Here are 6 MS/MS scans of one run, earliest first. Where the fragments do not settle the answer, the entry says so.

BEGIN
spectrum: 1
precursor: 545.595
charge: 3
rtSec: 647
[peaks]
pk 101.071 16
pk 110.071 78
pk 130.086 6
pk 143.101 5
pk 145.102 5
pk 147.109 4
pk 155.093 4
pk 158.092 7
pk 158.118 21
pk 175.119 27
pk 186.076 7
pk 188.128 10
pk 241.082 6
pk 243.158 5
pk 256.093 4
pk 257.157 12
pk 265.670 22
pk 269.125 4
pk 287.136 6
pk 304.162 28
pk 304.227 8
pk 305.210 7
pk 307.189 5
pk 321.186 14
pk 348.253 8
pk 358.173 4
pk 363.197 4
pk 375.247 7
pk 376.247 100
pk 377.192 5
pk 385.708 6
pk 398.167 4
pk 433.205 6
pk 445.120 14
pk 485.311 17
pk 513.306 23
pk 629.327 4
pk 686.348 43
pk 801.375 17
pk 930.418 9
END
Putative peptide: [+304.2054]-AHQEN[+0.9840]GM[+15.9949]LEER
Confidence: fairly confident
Next best: none found
Fragment matches: 175.119 -> y1; 304.162 -> y2; 433.205 -> y3; 376.247 -> b1; 513.306 -> b2; 257.157 -> b2++; 321.186 -> b3++; 385.708 -> b4++; 158.092 -> y1-NH3; 287.136 -> y2-NH3; 629.327 -> y5-CH4SO; 686.348 -> y6-CH4SO; 801.375 -> y7-CH4SO; 930.418 -> y8-CH4SO; 377.192 -> b4-NH3++; 348.253 -> a1; 485.311 -> a2; 101.071 -> Q immonium; 110.071 -> H immonium; 305.210 -> intact tag

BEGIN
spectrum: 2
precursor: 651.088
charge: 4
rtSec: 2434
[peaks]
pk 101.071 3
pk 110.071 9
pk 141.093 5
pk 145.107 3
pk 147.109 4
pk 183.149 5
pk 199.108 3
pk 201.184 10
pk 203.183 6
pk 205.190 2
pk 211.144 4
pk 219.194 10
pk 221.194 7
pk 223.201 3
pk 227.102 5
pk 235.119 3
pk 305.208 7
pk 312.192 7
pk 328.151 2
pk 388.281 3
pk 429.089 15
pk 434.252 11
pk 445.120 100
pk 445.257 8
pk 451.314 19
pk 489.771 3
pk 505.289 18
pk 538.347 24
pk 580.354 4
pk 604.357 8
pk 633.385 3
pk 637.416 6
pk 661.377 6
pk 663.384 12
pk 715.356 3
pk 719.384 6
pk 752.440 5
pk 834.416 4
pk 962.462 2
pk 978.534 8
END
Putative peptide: [+304.2054]-EAVDDQES[-18.0106]LHPSNQQVSK[+304.2054]
Confidence: doubtful
Next best: [+304.2054]-EAVDDQESLHPS[-18.0106]NQQVSK[+304.2054] (doubtful); [+304.2054]-EAVDDQE[-18.0106]SLHPSNQQVSK[+304.2054] (doubtful)
Fragment matches, assuming the first: 451.314 -> y1; 538.347 -> y2; 637.416 -> y3; 434.252 -> b1; 505.289 -> b2; 604.357 -> b3; 719.384 -> b4; 834.416 -> b5; 962.462 -> b6; 101.071 -> Q immonium; 110.071 -> H immonium; 305.208 -> intact tag

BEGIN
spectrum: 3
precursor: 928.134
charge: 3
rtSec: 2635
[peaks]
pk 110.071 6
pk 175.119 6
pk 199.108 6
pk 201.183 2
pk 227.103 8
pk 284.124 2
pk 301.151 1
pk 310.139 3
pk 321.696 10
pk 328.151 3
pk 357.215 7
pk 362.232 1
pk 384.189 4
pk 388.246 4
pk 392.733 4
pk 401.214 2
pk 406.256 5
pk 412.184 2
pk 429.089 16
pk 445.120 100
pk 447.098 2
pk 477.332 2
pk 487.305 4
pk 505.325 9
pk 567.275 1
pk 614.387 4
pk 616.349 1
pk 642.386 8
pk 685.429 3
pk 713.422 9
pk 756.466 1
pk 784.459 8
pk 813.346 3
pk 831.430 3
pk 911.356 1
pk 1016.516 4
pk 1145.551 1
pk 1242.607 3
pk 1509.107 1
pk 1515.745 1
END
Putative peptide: [+304.2054]-TVHAAPETN[+0.9840]GIGSPEGQSQEAQLR
Confidence: fairly confident
Next best: none found
Fragment matches: 175.119 -> y1; 487.305 -> y4; 831.430 -> y7; 1016.516 -> y9; 1145.551 -> y10; 1242.607 -> y11; 406.256 -> b1; 505.325 -> b2; 642.386 -> b3; 321.696 -> b3++; 713.422 -> b4; 357.215 -> b4++; 784.459 -> b5; 392.733 -> b5++; 477.332 -> a2; 614.387 -> a3; 685.429 -> a4; 756.466 -> a5; 284.124 -> int PEG; 310.139 -> int PET-H2O; 328.151 -> int PET; 412.184 -> int PEGQ; 110.071 -> H immonium

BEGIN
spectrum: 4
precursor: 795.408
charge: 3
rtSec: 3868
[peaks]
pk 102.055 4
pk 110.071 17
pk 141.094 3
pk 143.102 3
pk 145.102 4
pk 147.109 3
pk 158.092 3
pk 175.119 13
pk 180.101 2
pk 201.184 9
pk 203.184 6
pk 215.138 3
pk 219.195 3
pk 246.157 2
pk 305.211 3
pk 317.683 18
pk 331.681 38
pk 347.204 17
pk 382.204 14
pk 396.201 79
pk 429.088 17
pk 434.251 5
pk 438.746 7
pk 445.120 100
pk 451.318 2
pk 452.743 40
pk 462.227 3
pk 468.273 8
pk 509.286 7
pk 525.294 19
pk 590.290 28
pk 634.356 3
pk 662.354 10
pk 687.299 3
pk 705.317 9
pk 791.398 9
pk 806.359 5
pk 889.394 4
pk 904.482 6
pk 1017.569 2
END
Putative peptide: [+304.2054]-YGHELLISTLM[+15.9949]TN[+0.9840]GADTAR
Confidence: fairly confident
Next best: none found
Fragment matches: 175.119 -> y1; 246.157 -> y2; 347.204 -> y3; 462.227 -> y4; 590.290 -> y6; 705.317 -> y7; 806.359 -> y8; 468.273 -> b1; 525.294 -> b2; 662.354 -> b3; 331.681 -> b3++; 791.398 -> b4; 396.201 -> b4++; 904.482 -> b5; 452.743 -> b5++; 1017.569 -> b6; 509.286 -> b6++; 158.092 -> y1-NH3; 687.299 -> y7-H2O; 889.394 -> y9-CH4SO; 634.356 -> a3; 215.138 -> int TL; 102.055 -> E immonium; 110.071 -> H immonium; 305.211 -> intact tag

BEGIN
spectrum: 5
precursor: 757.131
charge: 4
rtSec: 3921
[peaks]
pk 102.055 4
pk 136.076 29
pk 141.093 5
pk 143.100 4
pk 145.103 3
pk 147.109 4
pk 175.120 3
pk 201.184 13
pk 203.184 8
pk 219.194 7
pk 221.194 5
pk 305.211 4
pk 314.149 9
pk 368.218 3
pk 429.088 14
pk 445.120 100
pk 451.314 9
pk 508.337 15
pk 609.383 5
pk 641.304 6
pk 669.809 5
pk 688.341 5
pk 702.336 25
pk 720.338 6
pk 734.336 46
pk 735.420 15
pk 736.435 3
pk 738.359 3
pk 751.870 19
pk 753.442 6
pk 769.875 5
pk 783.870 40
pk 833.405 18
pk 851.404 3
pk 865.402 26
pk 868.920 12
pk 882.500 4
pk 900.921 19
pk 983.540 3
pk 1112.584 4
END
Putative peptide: [+304.2054]-GGEATRM[+15.9949]EEGEVYAIETFGS[-18.0106]TGK[+304.2054]
Confidence: leaning
Next best: [+304.2054]-GGEATRM[+15.9949]EEGEVYAIET[-18.0106]FGSTGK[+304.2054] (doubtful); [+304.2054]-GGEATRM[+15.9949]EEGEVYAIETFGST[-18.0106]GK[+304.2054] (doubtful)
Fragment matches, assuming the first: 451.314 -> y1; 508.337 -> y2; 609.383 -> y3; 735.420 -> y5; 368.218 -> y5++; 882.500 -> y6; 983.540 -> y7; 1112.584 -> y8; 641.304 -> b9++; 669.809 -> b10++; 734.336 -> b11++; 783.870 -> b12++; 865.402 -> b13++; 900.921 -> b14++; 102.055 -> E immonium; 136.076 -> Y immonium; 305.211 -> intact tag; 736.435 -> y5 isotope

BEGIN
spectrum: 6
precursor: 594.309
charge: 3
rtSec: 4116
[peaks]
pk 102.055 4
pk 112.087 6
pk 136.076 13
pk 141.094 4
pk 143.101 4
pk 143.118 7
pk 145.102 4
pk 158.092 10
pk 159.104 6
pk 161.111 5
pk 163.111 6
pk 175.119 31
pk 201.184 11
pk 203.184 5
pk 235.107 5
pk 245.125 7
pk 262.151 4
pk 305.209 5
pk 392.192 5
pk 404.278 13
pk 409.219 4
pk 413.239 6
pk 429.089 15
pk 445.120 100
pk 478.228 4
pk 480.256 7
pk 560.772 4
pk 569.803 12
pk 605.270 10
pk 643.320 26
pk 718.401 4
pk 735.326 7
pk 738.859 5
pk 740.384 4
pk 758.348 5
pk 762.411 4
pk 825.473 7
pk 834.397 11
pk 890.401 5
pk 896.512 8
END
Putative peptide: [+304.2054]-VAGEGLAVDYAFSR plus a sodium ion in place of a proton (+21.982 Da), site not determined
Confidence: fairly confident
Next best: none found
Fragment matches: 175.119 -> y1; 262.151 -> y2; 409.219 -> y3; 480.256 -> y4; 643.320 -> y5; 758.348 -> y6; 404.278 -> b1; 740.384 -> b5; 158.092 -> y1-NH3; 245.125 -> y2-NH3; 392.192 -> y3-NH3; 112.087 -> R-NH3 immonium; 136.076 -> Y immonium; 305.209 -> intact tag

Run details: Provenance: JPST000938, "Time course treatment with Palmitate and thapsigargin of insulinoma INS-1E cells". The material is from Rattus rattus. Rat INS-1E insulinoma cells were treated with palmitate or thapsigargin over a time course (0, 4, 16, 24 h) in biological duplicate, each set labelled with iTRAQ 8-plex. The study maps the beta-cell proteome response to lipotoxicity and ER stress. Experimental condition: material: INS-1E insulinoma cells; strain: INS-1E. Enzyme used for proteolysis: trypsin. Fragmentation: HCD; instrument: LTQ Orbitrap Velos.